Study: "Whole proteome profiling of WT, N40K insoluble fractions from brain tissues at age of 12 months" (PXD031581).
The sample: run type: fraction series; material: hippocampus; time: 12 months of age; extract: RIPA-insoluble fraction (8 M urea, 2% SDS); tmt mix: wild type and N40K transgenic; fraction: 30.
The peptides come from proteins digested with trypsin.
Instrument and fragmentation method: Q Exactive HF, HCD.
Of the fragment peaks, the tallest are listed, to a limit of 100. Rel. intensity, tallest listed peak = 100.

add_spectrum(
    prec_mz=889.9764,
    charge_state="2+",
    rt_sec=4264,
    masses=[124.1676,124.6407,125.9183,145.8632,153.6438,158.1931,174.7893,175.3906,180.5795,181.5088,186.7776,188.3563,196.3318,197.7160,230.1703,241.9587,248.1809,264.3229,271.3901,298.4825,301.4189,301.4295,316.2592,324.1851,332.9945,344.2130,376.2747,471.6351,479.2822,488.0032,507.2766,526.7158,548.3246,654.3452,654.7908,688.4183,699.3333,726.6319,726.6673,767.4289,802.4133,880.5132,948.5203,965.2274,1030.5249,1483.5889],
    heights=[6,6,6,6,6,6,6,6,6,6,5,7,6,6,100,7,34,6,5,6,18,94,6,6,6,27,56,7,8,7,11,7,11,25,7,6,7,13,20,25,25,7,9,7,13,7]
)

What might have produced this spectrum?
[+229.1629]-NYFLLSSSM[+15.9949]DK[+229.1629] (firm, 99%)

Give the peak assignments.
whole tag (230.17); b1 (344.21); y1 (376.27); a2 (479.28); b2 (507.28); b3 (654.35); b4 (767.43); b5 (880.51); y7-CH4SO (948.52)

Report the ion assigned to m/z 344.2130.
m/z 344.2130 is assigned as b1, that is, the first residue (N), charge 1+.